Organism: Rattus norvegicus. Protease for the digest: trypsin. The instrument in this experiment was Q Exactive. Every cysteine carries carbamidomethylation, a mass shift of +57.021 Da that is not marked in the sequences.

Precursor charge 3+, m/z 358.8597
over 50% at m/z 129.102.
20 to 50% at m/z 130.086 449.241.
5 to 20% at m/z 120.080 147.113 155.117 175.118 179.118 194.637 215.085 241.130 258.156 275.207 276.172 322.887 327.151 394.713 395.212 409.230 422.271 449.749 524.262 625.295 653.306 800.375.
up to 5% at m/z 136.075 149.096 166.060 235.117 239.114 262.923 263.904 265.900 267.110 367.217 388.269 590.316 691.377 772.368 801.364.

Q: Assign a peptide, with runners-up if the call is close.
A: TRHEEFKK, confident

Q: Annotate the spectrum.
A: 120.080 F immonium, 129.102 y1-18, 130.086 y1-17, 147.113 y1, 241.130 b2-17, 258.156 b2, 275.207 y2, 327.151 b5^2, 367.217 a3, 395.212 b3, 422.271 y3, 524.262 b4, 653.306 b5, 772.368 a6, 800.375 b6

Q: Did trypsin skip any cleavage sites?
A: The peptide has 2, after R2 and K7.

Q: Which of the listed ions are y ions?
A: y1, y2 and y3.